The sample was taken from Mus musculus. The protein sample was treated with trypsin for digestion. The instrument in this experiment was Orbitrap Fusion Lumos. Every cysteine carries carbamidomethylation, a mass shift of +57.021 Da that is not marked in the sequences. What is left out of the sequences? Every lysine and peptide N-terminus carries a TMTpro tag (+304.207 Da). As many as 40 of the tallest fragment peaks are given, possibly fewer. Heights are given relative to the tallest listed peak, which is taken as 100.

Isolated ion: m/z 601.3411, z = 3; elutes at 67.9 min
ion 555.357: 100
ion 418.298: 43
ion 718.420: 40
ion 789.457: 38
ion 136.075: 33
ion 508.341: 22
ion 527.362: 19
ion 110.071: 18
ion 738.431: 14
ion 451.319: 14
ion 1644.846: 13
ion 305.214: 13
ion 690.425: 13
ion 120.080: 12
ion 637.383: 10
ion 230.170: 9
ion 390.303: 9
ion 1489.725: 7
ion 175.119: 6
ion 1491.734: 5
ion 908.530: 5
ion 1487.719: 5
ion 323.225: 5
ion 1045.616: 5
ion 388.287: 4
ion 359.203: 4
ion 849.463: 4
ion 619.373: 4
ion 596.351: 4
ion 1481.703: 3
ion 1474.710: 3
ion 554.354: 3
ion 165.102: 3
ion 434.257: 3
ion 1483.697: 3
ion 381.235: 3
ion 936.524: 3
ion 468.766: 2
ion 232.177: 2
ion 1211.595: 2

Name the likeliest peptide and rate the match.
LHYAFQTEGK
Confidence in the match: 99%

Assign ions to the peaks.
m/z 451.319: y1
m/z 508.341: y2
m/z 637.383: y3
m/z 738.431: y4
m/z 418.298: b1
m/z 555.357: b2
m/z 718.420: b3
m/z 789.457: b4
m/z 936.524: b5
m/z 468.766: b5^2+
m/z 619.373: y3-H2O
m/z 849.463: y5-NH3
m/z 390.303: a1
m/z 527.362: a2
m/z 690.425: a3
m/z 908.530: a5
m/z 110.071: immonium H
m/z 120.080: immonium F
m/z 136.075: immonium Y
m/z 305.214: cleaved tag

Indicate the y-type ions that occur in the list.
y1, y2, y3 and y4.